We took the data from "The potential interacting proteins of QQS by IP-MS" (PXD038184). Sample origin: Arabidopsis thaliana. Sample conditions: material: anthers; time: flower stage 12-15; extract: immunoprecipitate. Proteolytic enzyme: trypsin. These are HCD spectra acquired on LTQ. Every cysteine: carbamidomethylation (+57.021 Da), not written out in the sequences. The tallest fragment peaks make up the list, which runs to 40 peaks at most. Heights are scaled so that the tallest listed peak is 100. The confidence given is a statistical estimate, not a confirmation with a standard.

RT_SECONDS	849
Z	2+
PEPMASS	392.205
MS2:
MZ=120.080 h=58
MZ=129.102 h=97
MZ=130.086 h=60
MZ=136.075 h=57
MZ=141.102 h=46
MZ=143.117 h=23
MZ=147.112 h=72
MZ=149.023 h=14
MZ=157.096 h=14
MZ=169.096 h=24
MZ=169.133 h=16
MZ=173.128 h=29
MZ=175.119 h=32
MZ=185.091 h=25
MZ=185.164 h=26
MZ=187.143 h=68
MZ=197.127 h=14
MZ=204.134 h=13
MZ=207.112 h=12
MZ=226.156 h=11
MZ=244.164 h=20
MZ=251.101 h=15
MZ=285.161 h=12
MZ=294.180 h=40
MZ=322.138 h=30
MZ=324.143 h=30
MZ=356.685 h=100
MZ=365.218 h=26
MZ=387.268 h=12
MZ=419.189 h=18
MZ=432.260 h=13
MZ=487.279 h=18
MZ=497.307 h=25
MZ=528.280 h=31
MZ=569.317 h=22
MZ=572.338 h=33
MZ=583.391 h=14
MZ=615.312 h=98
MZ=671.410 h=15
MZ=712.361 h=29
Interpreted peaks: 147.112 [y1] | 294.180 [y2] | 365.218 [y3] | 528.280 [y4] | 615.312 [y5] | 712.361 [y6] | 356.685 [y6(2+)] | 169.096 [b2] | 419.189 [b4] | 129.102 [y1-H2O] | 130.086 [y1-NH3] | 141.102 [a2] | 157.096 [internal PS-CO] | 185.091 [internal PS] | 251.101 [internal SY] | 322.138 [internal SYA] | 120.080 [immonium F] | 136.075 [immonium Y]
Rank 1: APSYAFK
How sure: confident, 99%
Calculated monoisotopic mass: 782.3963 Da | Matched intensity: 64% | Cleavages seen: 6 of 6 | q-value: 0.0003